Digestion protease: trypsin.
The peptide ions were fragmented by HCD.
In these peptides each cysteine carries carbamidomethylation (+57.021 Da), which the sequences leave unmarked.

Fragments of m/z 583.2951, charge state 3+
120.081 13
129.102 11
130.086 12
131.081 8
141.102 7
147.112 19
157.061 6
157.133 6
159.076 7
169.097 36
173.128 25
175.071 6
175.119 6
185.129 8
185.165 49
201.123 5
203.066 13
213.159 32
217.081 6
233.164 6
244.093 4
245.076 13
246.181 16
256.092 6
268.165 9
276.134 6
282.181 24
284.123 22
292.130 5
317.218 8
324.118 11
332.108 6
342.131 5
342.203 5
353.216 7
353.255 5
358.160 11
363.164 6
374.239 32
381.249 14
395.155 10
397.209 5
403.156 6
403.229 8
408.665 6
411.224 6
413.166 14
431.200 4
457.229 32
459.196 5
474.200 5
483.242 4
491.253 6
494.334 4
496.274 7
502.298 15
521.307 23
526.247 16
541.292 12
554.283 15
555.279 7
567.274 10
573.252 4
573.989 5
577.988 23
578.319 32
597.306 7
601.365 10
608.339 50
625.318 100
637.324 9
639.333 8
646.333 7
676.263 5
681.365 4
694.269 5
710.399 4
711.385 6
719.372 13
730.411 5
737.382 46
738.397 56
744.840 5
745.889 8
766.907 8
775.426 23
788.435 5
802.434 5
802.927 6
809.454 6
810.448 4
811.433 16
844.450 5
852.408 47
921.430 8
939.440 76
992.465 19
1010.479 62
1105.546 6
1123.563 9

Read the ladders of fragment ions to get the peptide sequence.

For the precursor at m/z 583.2951 in charge state 3+, the neutral mass is 1746.863 Da.

The y series goes from the C-terminus, and its starting value is water plus a proton (19.018):
y1 147.112: +128.094 = K
y2 246.181: +99.069 = V
y3 317.218: +71.037 = A
y4 374.239: +57.021 = G
y5 521.307: +147.068 = F
y6 608.339: +87.032 = S
y7 737.382: +129.043 = E
y8 852.408: +115.026 = D
y9 939.440: +87.032 = S
y10 1010.479: +71.039 = A
y11 1123.563: +113.084 = L/I
From the last y ion up to MH+: 624.31 = an unresolved gap

b series from the N-terminal end, starting value H+ (1.007):
b2 213.159: +212.152 = a gap (could be L/I + V, in either order)
b3 342.203: +129.044 = E
b4 457.229: +115.026 = D
b5 554.283: +97.054 = P
b6 625.318: +71.035 = A
b7 738.397: +113.079 = L/I

That gives [212.152 Da]EDPALASDESFGAVK; these steps do not settle the rest. L stands for leucine or isoleucine, which have the same mass.

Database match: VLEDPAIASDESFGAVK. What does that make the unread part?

212.152: VL, 212.152 by calculation
The peptide's calculated mass is 1746.868 Da.

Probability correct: 0.99
What each peak is:
| m/z | ion |
|---|---|
| 120.081 | F immonium |
| 129.102 | y1-H2O |
| 130.086 | y1-NH3 |
| 131.081 | AS-CO internal |
| 141.102 | PA-CO internal |
| 147.112 | y1 |
| 157.133 | AI-CO internal |
| 159.076 | AS internal |
| 169.097 | PA internal |
| 175.071 | SD-CO internal |
| 185.129 | AI internal |
| 185.165 | a2 |
| 203.066 | SD internal |
| 213.159 | b2 |
| 217.081 | ES internal |
| 245.076 | ED internal |
| 246.181 | y2 |
| 276.134 | FGA internal |
| 282.181 | PAI internal |
| 284.123 | DPA internal |
| 292.130 | SFG internal |
| 317.218 | y3 |
| 324.118 | EDP-H2O internal |
| 332.108 | SDE internal |
| 342.131 | EDP internal |
| 342.203 | b3 |
| 353.216 | PAIA internal |
| 358.160 | LED internal |
| 363.164 | SFGA internal |
| 374.239 | y4 |
| 397.209 | DPAI internal |
| 413.166 | EDPA internal |
| 457.229 | b4 |
| 521.307 | y5 |
| 554.283 | b5 |
| 555.279 | PAIASD internal |
| 608.339 | y6 |
| 625.318 | b6 |
| 637.324 | y13-H2O^2+ |
| 646.333 | y13^2+ |
| 719.372 | y7-H2O |
| 737.382 | y7 |
| 738.397 | b7 |
| 852.408 | y8 |
| 921.430 | y9-H2O |
| 939.440 | y9 |
| 992.465 | y10-H2O |
| 1010.479 | y10 |
| 1105.546 | y11-H2O |
| 1123.563 | y11 |